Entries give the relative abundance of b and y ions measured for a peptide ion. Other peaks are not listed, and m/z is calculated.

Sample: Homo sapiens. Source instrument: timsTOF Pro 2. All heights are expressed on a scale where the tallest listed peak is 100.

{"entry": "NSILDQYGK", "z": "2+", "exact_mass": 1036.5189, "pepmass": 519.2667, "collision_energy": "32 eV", "productMz": [315.166, 367.198, 495.256, 610.283, 723.367, 836.451, 891.421, 923.483], "rel": [54, 22, 18, 39, 100, 20, 19, 41], "label": ["b(3)", "y(3)", "y(4)", "y(5)", "y(6)", "y(7)", "b(8)", "y(8)"]}

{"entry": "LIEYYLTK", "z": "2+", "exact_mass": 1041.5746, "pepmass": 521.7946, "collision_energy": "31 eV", "productMz": [227.175, 248.160, 356.218, 361.245, 524.308, 682.345, 687.371, 816.414, 896.476, 929.498], "rel": [29, 22, 19, 22, 26, 14, 26, 100, 6, 23], "label": ["b(2)", "y(2)", "b(3)", "y(3)", "y(4)", "b(5)", "y(5)", "y(6)", "b(7)", "y(7)"]}

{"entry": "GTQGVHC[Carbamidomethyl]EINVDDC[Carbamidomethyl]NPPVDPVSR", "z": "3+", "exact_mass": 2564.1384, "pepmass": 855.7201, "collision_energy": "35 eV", "productMz": [262.151, 287.135, 361.219, 385.214, 433.740, 443.225, 458.272, 490.762, 491.724, 548.746, 570.777, 573.299, 580.284, 598.280, 628.290, 655.793, 672.367, 685.804, 713.307, 735.338, 740.314, 769.420, 792.360, 793.322, 850.344, 866.473, 869.357, 898.870, 980.516, 982.441, 996.931, 1054.444, 1061.968, 1096.484, 1140.013, 1140.547, 1152.505, 1195.552, 1255.574, 1310.579, 1370.600, 1425.606, 1585.637, 1699.680], "rel": [5, 12, 14, 21, 96, 17, 41, 31, 8, 26, 13, 39, 7, 14, 13, 13, 24, 10, 30, 20, 10, 58, 12, 31, 43, 100, 23, 8, 16, 7, 16, 17, 10, 10, 15, 8, 6, 13, 9, 11, 9, 9, 9, 7], "label": ["y(2)", "b(3)", "y(3)", "y(7)²⁺", "y(8)²⁺", "b(5)", "y(4)", "y(9)²⁺", "b(9)²⁺", "b(10)²⁺", "y(10)²⁺", "y(5)", "b(6)", "b(11)²⁺", "y(11)²⁺", "b(12)²⁺", "y(6)", "y(12)²⁺", "b(13)²⁺", "y(13)²⁺", "b(7)", "y(7)", "y(14)²⁺", "b(14)²⁺", "b(15)²⁺", "y(8)", "b(8)", "b(16)²⁺", "y(9)", "b(9)", "b(18)²⁺", "b(19)²⁺", "y(18)²⁺", "b(10)", "y(20)²⁺", "y(10)", "b(21)²⁺", "b(11)", "y(11)", "b(12)", "y(12)", "b(13)", "b(14)", "b(15)"]}

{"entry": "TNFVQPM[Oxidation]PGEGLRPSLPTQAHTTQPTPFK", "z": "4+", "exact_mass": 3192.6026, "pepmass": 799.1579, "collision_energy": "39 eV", "productMz": [216.098, 363.166, 391.234, 462.235, 589.334, 590.293, 628.325, 687.346, 727.375, 814.398, 818.441, 834.381, 919.467, 919.488, 931.434, 1010.552, 1034.020, 1056.547, 1127.584, 1180.621, 1303.145, 1356.691], "rel": [37, 100, 47, 44, 22, 53, 51, 23, 28, 26, 26, 20, 17, 15, 23, 18, 2, 30, 12, 32, 27, 10], "label": ["b(2)", "b(3)", "y(3)", "b(4)", "y(5)", "b(5)", "y(11)²⁺", "b(6)", "y(13)²⁺", "b(15)²⁺", "y(7)", "b(7)", "b(17)²⁺", "y(8)", "b(8)", "y(18)²⁺", "b(19)²⁺", "y(9)", "y(10)", "y(22)²⁺", "b(24)²⁺", "y(12)"]}

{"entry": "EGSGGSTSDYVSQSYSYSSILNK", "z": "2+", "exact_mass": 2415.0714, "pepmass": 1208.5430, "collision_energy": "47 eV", "productMz": [261.156, 374.240, 487.324, 574.356, 661.388, 778.285, 911.483, 941.348, 1040.417, 1074.547, 1161.579, 1255.507, 1289.637, 1376.669], "rel": [59, 81, 61, 100, 91, 74, 35, 46, 29, 12, 79, 45, 60, 26], "label": ["y(2)", "y(3)", "y(4)", "y(5)", "y(6)", "b(9)", "y(8)", "b(10)", "b(11)", "y(9)", "y(10)", "b(13)", "y(11)", "y(12)"]}

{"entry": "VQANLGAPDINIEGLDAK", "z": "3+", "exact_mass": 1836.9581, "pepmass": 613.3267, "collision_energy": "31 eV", "productMz": [228.134, 333.177, 413.214, 526.298, 583.320, 592.812, 632.325, 654.357, 745.409, 859.452, 866.437], "rel": [84, 82, 62, 44, 66, 100, 68, 52, 57, 67, 33], "label": ["b(2)", "y(3)", "b(4)", "b(5)", "b(6)", "y(11)²⁺", "y(6)", "b(7)", "y(7)", "y(8)", "b(9)"]}